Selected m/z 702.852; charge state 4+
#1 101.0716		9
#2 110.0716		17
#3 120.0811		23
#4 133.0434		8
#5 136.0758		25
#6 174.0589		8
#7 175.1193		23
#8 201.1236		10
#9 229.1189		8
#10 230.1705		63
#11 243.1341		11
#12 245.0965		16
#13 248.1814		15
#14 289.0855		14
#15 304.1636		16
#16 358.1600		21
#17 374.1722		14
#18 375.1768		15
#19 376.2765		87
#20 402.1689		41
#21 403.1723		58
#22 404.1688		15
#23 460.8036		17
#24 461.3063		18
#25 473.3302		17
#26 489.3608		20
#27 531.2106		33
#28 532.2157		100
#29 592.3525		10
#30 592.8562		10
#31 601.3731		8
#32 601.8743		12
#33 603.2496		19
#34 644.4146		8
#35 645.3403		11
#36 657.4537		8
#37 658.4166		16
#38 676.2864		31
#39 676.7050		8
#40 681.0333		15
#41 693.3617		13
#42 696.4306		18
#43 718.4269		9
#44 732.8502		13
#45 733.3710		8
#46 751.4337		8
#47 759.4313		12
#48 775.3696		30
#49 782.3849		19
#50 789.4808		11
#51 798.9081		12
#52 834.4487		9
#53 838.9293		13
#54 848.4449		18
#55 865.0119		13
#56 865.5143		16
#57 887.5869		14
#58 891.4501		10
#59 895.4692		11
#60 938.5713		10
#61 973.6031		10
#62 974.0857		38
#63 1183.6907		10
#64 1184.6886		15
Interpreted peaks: 175.1193 [y1 +R], 304.1636 [y2 +E], 732.8502 [y10 2+], 782.3849 [y11 2+ +V], 838.9293 [y12 2+ +L], 895.4692 [y13 2+ +I], 775.3696 [b5], 531.2106 [y4-NH3], 133.0434 [imm. C(cam)], 230.1705 [whole tag]
Plausible peptides: {"(tmt)-DTDDVPM(ox)ILVGNK(tmt)C(cam)DLEDER": "90%"}
Modifications: a TMT 6/10/11-plex tag on the N-terminus, oxidation on M7, a TMT 6/10/11-plex tag on K13 and carbamidomethylation on C14
Formula: C111[13C]8H196N28[15N]2O43S2
Intensity explained: 19%
Bonds covered: 7 of 19
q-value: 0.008
Source protein: Ras-related protein Rap-1b (Rap1b, Q62636)
Organism: Rattus norvegicus
Observed mass: 2807.379 Da
Order not fixed by the main ion series: D1-V5, P6-M7, G11-D18

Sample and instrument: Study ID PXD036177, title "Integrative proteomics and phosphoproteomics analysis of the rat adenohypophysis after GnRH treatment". Derived from Rattus norvegicus. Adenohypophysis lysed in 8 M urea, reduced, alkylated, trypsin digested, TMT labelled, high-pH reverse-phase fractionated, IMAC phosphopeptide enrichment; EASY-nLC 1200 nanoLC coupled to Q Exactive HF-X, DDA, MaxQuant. Sample conditions: material: adenohypophysis; multiplexed conditions: negative control and GnRH (gonadorelin) treated. Digestion enzyme: trypsin. The method of fragmentation was HCD.